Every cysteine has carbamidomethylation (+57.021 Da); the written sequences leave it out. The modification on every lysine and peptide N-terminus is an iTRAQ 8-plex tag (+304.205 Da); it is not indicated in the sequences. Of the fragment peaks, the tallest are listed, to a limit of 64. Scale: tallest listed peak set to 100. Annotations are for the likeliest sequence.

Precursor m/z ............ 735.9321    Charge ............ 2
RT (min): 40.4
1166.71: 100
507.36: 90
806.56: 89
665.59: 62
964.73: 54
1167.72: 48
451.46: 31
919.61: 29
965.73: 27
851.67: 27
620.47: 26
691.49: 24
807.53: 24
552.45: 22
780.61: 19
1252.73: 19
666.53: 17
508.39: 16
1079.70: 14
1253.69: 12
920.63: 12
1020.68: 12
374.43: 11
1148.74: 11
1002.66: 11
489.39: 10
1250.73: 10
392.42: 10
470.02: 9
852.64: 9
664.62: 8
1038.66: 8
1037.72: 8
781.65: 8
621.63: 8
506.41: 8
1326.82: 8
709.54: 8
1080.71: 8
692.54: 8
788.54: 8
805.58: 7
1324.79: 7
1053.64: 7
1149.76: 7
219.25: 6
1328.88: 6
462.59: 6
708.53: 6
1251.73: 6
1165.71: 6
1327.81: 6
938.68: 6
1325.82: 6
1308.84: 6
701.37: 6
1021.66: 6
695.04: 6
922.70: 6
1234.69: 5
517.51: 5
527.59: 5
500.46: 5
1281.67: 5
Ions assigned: 392.42 b1, 451.46 y1, 489.39 b2-H2O, 507.36 b2, 508.39 b2+i, 552.45 y2, 620.47 b3, 621.63 b3+i, 665.59 y3, 666.53 y3+i, 691.49 b4, 692.54 b4+i, 780.61 y4, 781.65 y4+i, 788.54 b5-H2O, 806.56 b5, 807.53 b5+i, 851.67 y5, 852.64 y5+i, 919.61 b6, 920.63 b6+i, 964.73 y6, 965.73 y6+i, 1002.66 b7-H2O, 1020.68 b7, 1021.66 b7+i, 1079.70 y7, 1080.71 y7+i
Proposed peptides:
1) SDLADITK (confidence 99%)
PTMs: only the fixed ones; Elemental formula: C50[13C]14H111N15[15N]2O21; Mass error: -3.7 ppm; From protein: N-acetyltransferase 8 (GCN5-related) family member 4 (Nat8f4, M0RDW3); Precursor neutral mass: 1469.850 Da; Stretches of unproven order: none

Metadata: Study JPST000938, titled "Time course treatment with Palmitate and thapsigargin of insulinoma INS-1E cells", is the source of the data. The sample originates from Rattus rattus. Experimental condition: material: INS-1E insulinoma cells; strain: INS-1E. The digesting enzyme was trypsin. Note that the data were acquired on LTQ Orbitrap Velos with CID fragmentation. Low-resolution MS/MS; allow 0.5 m/z on fragment masses.